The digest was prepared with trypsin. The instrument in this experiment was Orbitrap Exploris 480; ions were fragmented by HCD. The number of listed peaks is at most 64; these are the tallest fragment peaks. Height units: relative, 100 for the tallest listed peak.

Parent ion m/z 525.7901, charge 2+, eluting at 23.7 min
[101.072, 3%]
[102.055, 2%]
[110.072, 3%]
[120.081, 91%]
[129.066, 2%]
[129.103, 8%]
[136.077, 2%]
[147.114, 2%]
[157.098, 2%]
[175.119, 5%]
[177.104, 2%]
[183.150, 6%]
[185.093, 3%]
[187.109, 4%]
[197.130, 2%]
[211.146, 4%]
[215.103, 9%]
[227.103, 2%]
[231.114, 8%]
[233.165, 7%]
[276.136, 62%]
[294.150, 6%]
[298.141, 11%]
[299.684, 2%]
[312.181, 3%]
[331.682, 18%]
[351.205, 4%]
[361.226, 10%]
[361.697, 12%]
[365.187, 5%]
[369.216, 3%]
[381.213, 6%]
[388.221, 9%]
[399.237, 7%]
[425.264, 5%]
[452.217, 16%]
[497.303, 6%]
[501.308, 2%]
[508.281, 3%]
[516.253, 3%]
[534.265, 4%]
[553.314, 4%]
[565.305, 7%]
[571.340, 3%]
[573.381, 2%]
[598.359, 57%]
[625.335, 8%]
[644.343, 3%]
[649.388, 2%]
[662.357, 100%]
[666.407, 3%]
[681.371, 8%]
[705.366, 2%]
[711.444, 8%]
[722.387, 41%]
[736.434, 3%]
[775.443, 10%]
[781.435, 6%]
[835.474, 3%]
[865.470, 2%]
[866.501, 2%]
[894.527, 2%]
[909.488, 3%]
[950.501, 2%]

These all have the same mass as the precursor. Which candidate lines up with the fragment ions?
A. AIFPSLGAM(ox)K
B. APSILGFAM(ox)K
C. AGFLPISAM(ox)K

Best fit: C

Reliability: secure, 99%
Fragment assignments:
ion	m/z
a2	101.072
Imm-F	120.081
b2	129.066
y1-H2O	129.103
y1	147.114
internal LP-CO	183.150
internal LP	211.146
b3	276.136
y2	294.150
y6-CH4SO++	299.684
y6++	331.682
y3	365.187
internal PISA	369.216
y7++	388.221
y4	452.217
y5-CH4SO	501.308
internal PISAM(ox)	516.253
y5	565.305
y6-CH4SO	598.359
y6-H2O	644.343
y6	662.357
y7-CH4SO	711.444
y7	775.443
Likely interfering peptide: RIEPGQLDQLLHR [z=3] - y1 175.119, y2 312.181, b3 399.237, y3 425.264, b5 553.314, y5 666.407, b6 681.371, y6 781.435, b8 909.488